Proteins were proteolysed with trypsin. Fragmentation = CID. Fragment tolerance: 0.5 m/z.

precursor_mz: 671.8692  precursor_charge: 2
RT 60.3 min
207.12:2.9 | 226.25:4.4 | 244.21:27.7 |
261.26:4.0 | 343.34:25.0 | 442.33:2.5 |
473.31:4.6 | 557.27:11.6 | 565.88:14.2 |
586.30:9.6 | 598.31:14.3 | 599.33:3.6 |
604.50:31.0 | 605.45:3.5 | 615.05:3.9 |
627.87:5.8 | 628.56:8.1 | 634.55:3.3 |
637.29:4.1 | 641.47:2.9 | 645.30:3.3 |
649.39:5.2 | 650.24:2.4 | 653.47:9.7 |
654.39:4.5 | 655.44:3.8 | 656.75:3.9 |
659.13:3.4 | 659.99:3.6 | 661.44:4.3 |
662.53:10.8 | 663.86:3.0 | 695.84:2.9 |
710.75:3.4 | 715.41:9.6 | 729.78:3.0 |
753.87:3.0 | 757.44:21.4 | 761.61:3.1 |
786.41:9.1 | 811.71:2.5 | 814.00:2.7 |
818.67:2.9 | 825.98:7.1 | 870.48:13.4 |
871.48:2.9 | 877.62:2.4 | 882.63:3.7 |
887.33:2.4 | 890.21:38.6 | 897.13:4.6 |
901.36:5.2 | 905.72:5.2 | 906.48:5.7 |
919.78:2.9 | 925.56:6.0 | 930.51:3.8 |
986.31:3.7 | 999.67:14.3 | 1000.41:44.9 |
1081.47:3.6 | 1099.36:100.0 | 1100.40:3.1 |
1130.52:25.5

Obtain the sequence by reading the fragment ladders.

From precursor m/z 671.8692 and charge 2+, the neutral mass comes to 1341.724 Da.

y series read C-terminus first; origin at water plus a proton (19.018):
y2 244.21: +225.19 = a mass that would fit K/Q + P
y3 343.34: +99.13 = V
y4 442.33: +98.99 = V
y5 557.27: +114.94 = D
y6 628.56: +71.29 = A
y7 757.44: +128.88 = E
y8 870.48: +113.04 = L/I
y9 999.67: +129.19 = E
y10 1130.52: +130.85 = M
Whole peptide (MH+) minus the last y ion: 212.21 = a mass that would fit D + P, or L/I + V

b ladder, starting at 1.007 for a proton, read from the N-terminus:
b? 473.31: +472.30 = a gap, left open
b? 586.30: +112.99 = L/I
b? 715.41: +129.11 = E
b? 786.41: +71.00 = A
b? 901.36: +114.95 = D
b? 1000.41: +99.05 = V
b? 1099.36: +98.95 = V
Subtract the last b ion from the whole peptide (MH+, less water): 225.36 = a mass that would fit K/Q + P

So far the sequence reads [212.21]MELEADVV[225.19], with masses in place of the unread parts. Each L may be isoleucine.

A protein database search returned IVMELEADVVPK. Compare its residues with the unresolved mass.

Gap 212.21 -> IV (212.152)
Gap 225.19 -> PK (225.148)
Its calculated mass is 1341.721 Da, and the precursor gives 1341.724.

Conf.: 99%
Explained peaks:
y2 244.21
y3 343.34
y4 442.33
y5 557.27
y6 628.56
y7 757.44
y8 870.48
y9 999.67
y10 1130.52
y10(2+) 565.88
b4 473.31
b5 586.30
b6 715.41
b7 786.41
b8 901.36
b9 1000.41
b10 1099.36
y2-18 226.25
b10-18 1081.47
y8 isotope 871.48
b10 isotope 1100.40